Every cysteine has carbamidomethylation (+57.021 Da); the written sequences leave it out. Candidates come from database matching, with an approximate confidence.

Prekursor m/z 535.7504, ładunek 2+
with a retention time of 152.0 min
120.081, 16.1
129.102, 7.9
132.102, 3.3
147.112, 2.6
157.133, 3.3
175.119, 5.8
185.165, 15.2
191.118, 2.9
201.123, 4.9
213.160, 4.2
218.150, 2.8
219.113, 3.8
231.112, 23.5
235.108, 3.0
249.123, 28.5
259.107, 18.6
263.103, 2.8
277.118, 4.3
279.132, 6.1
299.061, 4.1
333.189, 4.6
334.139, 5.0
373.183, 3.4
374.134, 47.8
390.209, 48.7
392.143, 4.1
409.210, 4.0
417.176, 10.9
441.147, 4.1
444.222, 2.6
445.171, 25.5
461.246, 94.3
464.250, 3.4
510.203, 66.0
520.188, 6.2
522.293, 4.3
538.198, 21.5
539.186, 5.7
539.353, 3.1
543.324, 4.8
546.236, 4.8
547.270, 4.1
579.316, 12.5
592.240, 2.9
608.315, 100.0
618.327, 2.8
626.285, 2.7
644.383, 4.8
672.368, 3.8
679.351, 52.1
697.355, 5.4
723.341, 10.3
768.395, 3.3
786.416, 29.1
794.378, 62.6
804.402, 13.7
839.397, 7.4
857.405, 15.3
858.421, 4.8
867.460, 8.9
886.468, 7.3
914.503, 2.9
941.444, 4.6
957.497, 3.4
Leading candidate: EFDAFAGGTR - 0.99
Modified residues: none; Theoretical neutral mass: 1069.4829 Da; Share of listed intensity explained: 60%; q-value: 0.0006; Source protein: Phosphoglycerate kinase (pgk, A0A0V8RR38); Position in protein: 326-335; Termini: one end was not made by the enzyme; Order taken from the database: G8-T9
Identified fragments:
m/z 175.119: y1
m/z 333.189: y3
m/z 390.209: y4
m/z 461.246: y5
m/z 608.315: y6
m/z 679.351: y7
m/z 794.378: y8
m/z 941.444: y9
m/z 277.118: b2
m/z 392.143: b3
m/z 373.183: y4-NH3
m/z 444.222: y5-NH3
m/z 259.107: b2-H2O
m/z 374.134: b3-H2O
m/z 445.171: b4-H2O
m/z 592.240: b5-H2O
m/z 249.123: a2
m/z 191.118: int AF-CO
m/z 219.113: int AF
m/z 235.108: int FD-CO
m/z 263.103: int FD
m/z 334.139: int FDA
m/z 120.081: immonium F

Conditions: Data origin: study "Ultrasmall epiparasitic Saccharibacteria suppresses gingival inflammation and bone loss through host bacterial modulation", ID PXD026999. Source organism: Schaalia odontolytica. Sample details: material: cell wall; medium: brain heart infusion (BHI) broth; time: 24 h growth; extract: mutanolysin-released cell wall proteins. The proteins were cleaved with trypsin. The measurements were made on Orbitrap Fusion.